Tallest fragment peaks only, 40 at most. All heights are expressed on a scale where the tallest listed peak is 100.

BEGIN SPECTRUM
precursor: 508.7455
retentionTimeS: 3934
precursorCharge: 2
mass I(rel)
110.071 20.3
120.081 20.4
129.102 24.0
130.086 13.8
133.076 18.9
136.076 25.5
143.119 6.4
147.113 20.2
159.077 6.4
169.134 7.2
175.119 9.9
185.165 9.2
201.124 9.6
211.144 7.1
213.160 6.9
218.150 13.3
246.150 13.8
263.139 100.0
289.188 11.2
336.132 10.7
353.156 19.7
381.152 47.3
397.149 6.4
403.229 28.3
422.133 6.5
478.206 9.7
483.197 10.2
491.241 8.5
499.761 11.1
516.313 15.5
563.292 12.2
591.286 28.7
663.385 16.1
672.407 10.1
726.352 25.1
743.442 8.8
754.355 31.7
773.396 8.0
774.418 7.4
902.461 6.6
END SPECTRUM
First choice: DAGHPLYPF, very high, 98%
Intensity explained: 54%
Cleavages seen: 5 of 8
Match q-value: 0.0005
Protein: Aldo-keto reductase family 1 member A1 (AKR1A1, P14550)
Position in protein: 313-321
Observed mass: 1015.476 Da
Peptide ends: one end was not made by the enzyme
Fragment matches: {"110.071": "Imm-H", "120.081": "Imm-F", "136.076": "Imm-Y", "159.077": "a2", "211.144": "int(PL)", "263.139": "y2", "353.156": "a4", "381.152": "b4", "478.206": "b5", "563.292": "a6", "591.286": "b6", "726.352": "a7", "754.355": "b7", "773.396": "y6"}

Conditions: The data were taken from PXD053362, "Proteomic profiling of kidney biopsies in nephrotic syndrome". The origin of the sample is Homo sapiens. Conditions of this sample: material: laser-microdissected kidney biopsy tissue (FFPE); clinical group: idiopathic nephrotic syndrome. The digesting enzyme was trypsin. The peptide ions were fragmented by HCD; the mass spectrometer was Orbitrap Exploris 480.